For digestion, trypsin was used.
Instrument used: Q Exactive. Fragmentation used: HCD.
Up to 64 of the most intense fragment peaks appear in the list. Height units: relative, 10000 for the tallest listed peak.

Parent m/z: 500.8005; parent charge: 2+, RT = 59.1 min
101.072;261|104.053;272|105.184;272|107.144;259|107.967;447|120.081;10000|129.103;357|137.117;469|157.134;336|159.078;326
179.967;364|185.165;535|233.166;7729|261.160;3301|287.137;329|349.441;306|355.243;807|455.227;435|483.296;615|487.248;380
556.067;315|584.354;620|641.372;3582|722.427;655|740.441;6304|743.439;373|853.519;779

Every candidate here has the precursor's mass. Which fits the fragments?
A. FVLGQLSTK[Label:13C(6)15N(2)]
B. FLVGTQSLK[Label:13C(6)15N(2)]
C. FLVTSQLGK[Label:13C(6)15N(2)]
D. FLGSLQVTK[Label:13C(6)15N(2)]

Candidate B. Match counts for b and y ions: 3 for A, 7 for B, 4 for C and 5 for D.

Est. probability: 99%
Peak annotations: {"355.243": "y3", "483.296": "y4", "584.354": "y5", "641.372": "y6", "740.441": "y7", "853.519": "y8", "261.160": "b2", "137.117": "y1-H2O", "722.427": "y7-H2O", "233.166": "a2", "159.078": "internal-GT", "287.137": "internal-GTQ", "101.072": "imm Q", "120.081": "imm F"}